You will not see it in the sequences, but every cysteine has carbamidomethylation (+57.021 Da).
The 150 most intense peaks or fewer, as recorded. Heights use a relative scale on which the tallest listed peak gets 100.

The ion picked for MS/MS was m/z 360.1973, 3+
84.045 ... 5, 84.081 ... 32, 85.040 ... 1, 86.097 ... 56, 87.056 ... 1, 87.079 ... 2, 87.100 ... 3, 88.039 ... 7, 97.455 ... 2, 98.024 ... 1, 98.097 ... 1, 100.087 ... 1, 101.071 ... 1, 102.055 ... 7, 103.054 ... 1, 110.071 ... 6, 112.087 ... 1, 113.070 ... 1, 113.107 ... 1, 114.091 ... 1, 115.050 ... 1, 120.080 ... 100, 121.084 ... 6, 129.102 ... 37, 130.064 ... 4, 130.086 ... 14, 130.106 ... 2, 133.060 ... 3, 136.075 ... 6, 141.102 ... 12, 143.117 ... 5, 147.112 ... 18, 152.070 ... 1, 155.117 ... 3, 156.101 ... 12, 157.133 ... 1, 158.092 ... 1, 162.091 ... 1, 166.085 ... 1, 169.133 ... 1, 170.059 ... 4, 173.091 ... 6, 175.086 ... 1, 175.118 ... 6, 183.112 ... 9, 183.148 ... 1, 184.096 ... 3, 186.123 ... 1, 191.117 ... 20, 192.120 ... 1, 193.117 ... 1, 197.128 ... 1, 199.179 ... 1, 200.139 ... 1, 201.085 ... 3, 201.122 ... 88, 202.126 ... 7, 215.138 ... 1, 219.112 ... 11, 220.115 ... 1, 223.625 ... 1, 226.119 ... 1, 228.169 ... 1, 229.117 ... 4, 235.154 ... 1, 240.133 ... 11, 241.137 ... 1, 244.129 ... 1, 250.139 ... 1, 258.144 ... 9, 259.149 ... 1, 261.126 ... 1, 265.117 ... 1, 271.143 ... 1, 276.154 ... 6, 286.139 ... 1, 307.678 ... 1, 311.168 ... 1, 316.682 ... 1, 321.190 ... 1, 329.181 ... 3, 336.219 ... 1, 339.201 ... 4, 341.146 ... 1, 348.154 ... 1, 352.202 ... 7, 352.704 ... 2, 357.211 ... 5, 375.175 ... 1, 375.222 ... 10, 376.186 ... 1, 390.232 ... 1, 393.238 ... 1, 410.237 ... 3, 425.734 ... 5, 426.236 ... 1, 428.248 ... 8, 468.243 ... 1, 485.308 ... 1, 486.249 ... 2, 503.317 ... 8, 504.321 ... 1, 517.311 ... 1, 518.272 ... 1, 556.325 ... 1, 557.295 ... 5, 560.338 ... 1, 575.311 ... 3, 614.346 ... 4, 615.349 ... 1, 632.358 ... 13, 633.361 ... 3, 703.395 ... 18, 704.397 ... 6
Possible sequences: {"DIFAEKVEK": "high"}
PTMs: none
Error: -0.5 ppm
Share of listed intensity explained: 78%
From protein: Large ribosomal subunit protein eL6 (AaeL_AAEL008188, A0A1S4FIP1)
Residues: 204-212
Protein's organism: Aedes aegypti
Observed mass: 1077.570 Da
Peak identities:
84.045	Imm-E-H2O
84.081	Imm-K-NH3
86.097	Imm-L/I
87.100	Imm-L/I 13C
88.039	a1
102.055	Imm-E
120.080	Imm-F
121.084	Imm-F 13C
129.102	y1-H2O
130.086	y1-NH3
130.106	y1-H2O 13C
147.112	y1
173.091	int(AE-CO)
191.117	int(FA-CO)
192.120	int(FA-CO) 13C
201.085	int(AE)
201.122	a2
202.126	a2 13C
219.112	int(FA)
220.115	int(FA) 13C
228.169	int(KV)
229.117	b2
258.144	y2-H2O
259.149	y2-H2O 13C
276.154	y2
307.678	y5-H2O^2
311.168	int(AEK-H2O)
316.682	y5^2
329.181	int(AEK)
348.154	int(FAE)
352.202	y6^2
352.704	y6^2 13C
357.211	y3-H2O
375.222	y3
376.186	b3
425.734	y7^2
426.236	y7^2 13C
428.248	int(AEKV)
485.308	y4-H2O
503.317	y4
504.321	y4 13C
614.346	y5-H2O
615.349	y5-H2O 13C
632.358	y5
633.361	y5 13C
703.395	y6
704.397	y6 13C

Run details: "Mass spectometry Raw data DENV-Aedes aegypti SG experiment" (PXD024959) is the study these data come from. Organisms in this study: Aedes aegypti and Dengue virus. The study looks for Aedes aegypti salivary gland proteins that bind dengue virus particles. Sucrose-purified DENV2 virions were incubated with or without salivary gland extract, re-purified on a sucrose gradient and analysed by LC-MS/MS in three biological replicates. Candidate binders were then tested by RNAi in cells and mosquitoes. The sample was digested using trypsin.